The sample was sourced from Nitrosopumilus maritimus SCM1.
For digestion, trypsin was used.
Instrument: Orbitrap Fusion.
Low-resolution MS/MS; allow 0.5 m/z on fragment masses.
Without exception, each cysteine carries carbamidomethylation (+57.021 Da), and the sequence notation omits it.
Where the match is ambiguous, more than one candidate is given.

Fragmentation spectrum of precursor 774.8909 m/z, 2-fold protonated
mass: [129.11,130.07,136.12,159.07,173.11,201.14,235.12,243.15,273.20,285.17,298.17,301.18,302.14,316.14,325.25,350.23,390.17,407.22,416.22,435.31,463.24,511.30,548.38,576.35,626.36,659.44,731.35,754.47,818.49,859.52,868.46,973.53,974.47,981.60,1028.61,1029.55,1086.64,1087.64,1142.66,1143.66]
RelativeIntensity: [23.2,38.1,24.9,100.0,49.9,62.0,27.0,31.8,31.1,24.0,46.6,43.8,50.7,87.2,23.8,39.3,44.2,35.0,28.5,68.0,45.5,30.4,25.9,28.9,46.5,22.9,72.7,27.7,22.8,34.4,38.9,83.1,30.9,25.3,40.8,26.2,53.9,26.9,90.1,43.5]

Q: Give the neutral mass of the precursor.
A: Mass (neutral) 1547.767 Da, computed as (m/z − 1.00728) × 2.

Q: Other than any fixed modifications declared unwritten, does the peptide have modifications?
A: No modifications to list.

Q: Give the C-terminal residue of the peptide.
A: S, that is, serine.

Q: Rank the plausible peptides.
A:
* LSDFLNKPINWDS, 0.99

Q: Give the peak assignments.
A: 407.22 is y3; 731.35 is y6; 859.52 is y7; 973.53 is y8; 1086.64 is y9; 201.14 is b2; 316.14 is b3; 463.24 is b4; 576.35 is b5; 818.49 is b7; 1028.61 is b9; 1142.66 is b10; 298.17 is b3-H2O; 173.11 is a2; 548.38 is a5; 159.07 is Imm-W; 974.47 is y8 iso1; 1029.55 is b9 iso1; 1087.64 is y9 iso1; 1143.66 is b10 iso1

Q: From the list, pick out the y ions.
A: y3, y6, y7, y8 and y9.

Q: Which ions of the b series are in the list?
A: b2, b3, b4, b5, b7, b9 and b10.